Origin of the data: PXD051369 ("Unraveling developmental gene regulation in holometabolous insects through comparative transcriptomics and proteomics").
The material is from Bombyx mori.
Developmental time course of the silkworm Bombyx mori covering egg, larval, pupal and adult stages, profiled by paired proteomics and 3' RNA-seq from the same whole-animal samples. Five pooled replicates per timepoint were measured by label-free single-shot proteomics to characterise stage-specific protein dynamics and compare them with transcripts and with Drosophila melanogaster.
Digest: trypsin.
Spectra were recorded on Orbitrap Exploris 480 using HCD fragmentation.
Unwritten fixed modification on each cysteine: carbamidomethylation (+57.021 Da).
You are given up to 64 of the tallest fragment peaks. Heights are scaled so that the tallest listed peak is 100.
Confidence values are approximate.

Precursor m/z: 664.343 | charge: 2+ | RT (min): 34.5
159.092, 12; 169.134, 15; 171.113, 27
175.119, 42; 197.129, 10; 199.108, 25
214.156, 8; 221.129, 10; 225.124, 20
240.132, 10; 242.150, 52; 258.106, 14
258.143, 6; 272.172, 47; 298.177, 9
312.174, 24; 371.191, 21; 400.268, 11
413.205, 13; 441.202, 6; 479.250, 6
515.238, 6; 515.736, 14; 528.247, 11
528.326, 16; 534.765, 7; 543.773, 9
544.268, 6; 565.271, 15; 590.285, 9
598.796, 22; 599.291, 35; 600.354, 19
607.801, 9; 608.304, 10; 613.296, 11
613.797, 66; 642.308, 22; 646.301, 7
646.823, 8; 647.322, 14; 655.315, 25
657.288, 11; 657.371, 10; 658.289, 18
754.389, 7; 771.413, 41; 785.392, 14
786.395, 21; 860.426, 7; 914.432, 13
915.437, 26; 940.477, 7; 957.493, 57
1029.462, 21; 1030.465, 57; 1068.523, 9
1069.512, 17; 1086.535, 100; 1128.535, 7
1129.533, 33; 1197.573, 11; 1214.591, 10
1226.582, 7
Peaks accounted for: y1+ at 175.12; y2+ at 272.17; y3+ at 400.27; y4+ at 528.33; y5+ at 657.37; y6+ at 771.41; y7+ at 957.49; y7++ at 479.25; y8+ at 1086.54; y8++ at 543.77; y9+ at 1214.59; y9++ at 607.80; b2+ at 242.15; b3+ at 371.19; y6-NH3+ at 754.39; y8-H2O+ at 1068.52; y8-NH3+ at 1069.51; y8-H2O++ at 534.77; y9-NH3+ at 1197.57; y9-H2O++ at 598.80; y9-NH3++ at 599.29; b2-NH3+ at 225.12; a2+ at 214.16; imm W at 159.09; y9++ isotope at 608.30
Sequence: IQEWNEQKPR (99%)
Modifications: none | Explained intensity: 48% | Backbone bonds with an ion: 9 of 9 | From protein: Eukaryotic translation initiation factor 3 subunit B (eIF3-S9, Q1HDZ5) | Location: 649-658 | Taxon: Bombyx mori | Neutral mass: 1326.671 Da